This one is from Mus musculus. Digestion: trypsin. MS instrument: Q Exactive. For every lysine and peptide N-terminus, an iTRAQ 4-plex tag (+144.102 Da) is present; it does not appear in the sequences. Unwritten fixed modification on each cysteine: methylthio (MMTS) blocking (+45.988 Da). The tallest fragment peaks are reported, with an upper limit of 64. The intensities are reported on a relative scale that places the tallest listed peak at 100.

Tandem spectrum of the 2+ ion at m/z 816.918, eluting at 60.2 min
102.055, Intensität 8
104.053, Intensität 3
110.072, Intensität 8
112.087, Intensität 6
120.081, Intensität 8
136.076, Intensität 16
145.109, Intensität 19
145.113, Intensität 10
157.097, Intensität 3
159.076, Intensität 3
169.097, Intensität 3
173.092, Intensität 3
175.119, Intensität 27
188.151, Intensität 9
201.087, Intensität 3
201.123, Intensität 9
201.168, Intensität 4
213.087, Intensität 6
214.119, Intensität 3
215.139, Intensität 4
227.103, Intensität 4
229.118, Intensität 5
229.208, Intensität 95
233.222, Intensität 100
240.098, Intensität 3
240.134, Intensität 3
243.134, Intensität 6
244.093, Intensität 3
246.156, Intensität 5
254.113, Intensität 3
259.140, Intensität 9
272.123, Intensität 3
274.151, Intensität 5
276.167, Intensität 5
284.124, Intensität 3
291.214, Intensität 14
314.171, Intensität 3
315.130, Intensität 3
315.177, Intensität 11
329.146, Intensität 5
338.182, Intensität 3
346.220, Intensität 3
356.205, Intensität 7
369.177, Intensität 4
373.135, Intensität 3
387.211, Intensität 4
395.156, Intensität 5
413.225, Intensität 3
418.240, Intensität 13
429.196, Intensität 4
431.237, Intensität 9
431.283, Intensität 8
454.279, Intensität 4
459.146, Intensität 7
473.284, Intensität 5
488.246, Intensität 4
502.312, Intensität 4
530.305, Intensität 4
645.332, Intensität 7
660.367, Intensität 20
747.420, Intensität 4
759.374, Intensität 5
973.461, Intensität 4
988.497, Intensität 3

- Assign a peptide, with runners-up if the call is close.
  {"AGTGVDNVDLEAATR": "secure, 99%"}

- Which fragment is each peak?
  102.055 E immonium
112.087 R-NH3 immonium
145.109 tag ion
175.119 y_1
188.151 a_1
259.140 y_2-NH3
272.123 GVD internal
276.167 y_2
314.171 LEA internal
329.146 VDN internal
346.220 a_3
356.205 b_3-H2O
413.225 b_4-H2O
418.240 y_4
429.196 DLEA internal
431.237 b_4
502.312 a_5
530.305 b_5
645.332 b_6
660.367 y_6
759.374 b_7
988.497 y_9

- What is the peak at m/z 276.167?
  That's y_2 at m/z 276.167, in other words the last 2 residues (TR), charge 1+.

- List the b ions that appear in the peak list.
  b4, b5, b6 and b7.

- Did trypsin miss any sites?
  The peptide contains none.